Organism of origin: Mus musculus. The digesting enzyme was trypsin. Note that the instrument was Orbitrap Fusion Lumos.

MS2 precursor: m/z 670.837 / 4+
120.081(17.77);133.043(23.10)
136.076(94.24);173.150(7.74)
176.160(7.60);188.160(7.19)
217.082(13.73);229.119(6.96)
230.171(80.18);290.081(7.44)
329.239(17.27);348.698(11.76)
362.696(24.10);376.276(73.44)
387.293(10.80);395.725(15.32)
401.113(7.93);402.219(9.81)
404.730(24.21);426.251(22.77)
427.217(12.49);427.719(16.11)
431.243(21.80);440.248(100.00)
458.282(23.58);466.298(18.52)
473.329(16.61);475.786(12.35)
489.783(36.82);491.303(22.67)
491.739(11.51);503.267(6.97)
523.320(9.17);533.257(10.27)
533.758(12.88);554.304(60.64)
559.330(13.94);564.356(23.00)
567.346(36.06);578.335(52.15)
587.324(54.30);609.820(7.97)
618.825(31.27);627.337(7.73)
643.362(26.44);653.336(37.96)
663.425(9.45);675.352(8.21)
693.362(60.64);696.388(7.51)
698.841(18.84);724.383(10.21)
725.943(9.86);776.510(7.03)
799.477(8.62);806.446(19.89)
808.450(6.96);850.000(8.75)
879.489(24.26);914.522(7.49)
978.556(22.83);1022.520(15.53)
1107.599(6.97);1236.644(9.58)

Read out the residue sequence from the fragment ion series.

At charge 4+, a precursor m/z of 670.837 gives a neutral mass of 2679.319 Da.

Start at 19.018 (water plus a proton) and follow the y series from the C-terminus:
y1 376.276: +357.258 = K(+229.16)
y2 491.303: +115.027 = D
y3 578.335: +87.032 = S
y4 693.362: +115.027 = D
y5 806.446: +113.084 = L/I
y7 1022.520: +216.074 = possibly D + T, or E + S
Mass difference, last y ion to MH+: 1657.81 = a stretch that the mass alone does not identify

b ladder from the N-terminus, baseline proton = 1.007:
b1 329.239: +328.232 = V with the terminal +229.16
b2 466.298: +137.059 = H
b3 567.346: +101.048 = T
b? 808.450: +241.104 = a stretch that the mass alone does not identify
b? 879.489: +71.039 = A
b? 978.556: +99.067 = V
b? 1107.599: +129.043 = E
b? 1236.644: +129.045 = E

b 1236.644 plus y 1022.520 differs from the neutral mass plus two protons by 422.17 = a stretch that the mass alone does not identify

Sequence with mass gaps: (tmt)-VHT[241.104]AVEE[422.17][216.074]LDSDK(tmt). I and L are not distinguished.

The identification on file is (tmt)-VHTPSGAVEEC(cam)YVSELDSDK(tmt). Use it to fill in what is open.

241.104 = PSG (calculated 241.106)
422.17 = C(cam)YV (calculated 422.162)
216.074 = SE (calculated 216.075)
The peptide's calculated mass is 2679.310 Da.

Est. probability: 0.99
Ions assigned:
440.248 → b7++
136.076 → imm Y
230.171 → tag ion
376.276 → y1
554.304 → b9++
693.362 → y4
578.335 → y3
489.783 → b8++
567.346 → b3
618.825 → b10++
879.489 → b7
404.730 → b6++
133.043 → imm C(cam)
978.556 → b8
491.303 → y2
431.243 → b7-H2O++
806.446 → y5
698.841 → b11++
466.298 → b2
329.239 → b1
1022.520 → y7
395.725 → b6-H2O++
217.082 → internal SE
1236.644 → b10
675.352 → y4-H2O
609.820 → b10-H2O++
290.081 → internal EC(cam)
1107.599 → b9
229.119 → internal VE
808.450 → b6